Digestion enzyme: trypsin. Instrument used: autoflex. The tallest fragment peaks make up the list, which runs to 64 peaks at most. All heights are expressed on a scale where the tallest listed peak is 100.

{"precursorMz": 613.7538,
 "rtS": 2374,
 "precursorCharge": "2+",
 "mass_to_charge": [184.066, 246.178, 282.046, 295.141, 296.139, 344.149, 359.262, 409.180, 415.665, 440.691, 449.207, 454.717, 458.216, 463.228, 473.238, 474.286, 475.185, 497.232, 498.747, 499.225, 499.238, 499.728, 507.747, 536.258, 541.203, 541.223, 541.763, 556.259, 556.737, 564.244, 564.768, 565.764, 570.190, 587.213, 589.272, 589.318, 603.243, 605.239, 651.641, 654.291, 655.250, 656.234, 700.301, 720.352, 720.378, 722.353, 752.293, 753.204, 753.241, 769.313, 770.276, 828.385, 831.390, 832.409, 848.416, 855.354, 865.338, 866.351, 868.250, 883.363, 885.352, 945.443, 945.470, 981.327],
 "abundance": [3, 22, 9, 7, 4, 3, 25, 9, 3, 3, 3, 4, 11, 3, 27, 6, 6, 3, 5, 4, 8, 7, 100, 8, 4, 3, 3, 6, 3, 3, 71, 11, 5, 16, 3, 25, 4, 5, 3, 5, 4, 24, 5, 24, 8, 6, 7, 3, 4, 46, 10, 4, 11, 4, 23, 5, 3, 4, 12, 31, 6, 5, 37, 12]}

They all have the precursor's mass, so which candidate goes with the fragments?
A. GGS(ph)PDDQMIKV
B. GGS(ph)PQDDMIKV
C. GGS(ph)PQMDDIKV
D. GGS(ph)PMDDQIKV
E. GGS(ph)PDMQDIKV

(C)

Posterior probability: 0.99
Fragment assignments: 507.747 -> y9-98(2+) | 564.768 -> prec-98(2+) | 945.470 -> y8 | 883.363 -> b9-98 | 473.238 -> y8(2+) | 589.318 -> y5 | 359.262 -> y3 | 720.352 -> y6 | 848.416 -> y7 | 246.178 -> y2 | 587.213 -> int PQMDD | 981.327 -> b9 | 868.250 -> b8 | 831.390 -> y7-17 | 770.276 -> b8-98 | 409.180 -> b5-98 | 282.046 -> b3 | 536.258 -> y10-98(2+) | 475.185 -> int MDDI | 474.286 -> y4 | 605.239 -> prec-17(2+) | 753.241 -> b7 | 655.250 -> b7-98 | 556.737 -> y9(2+)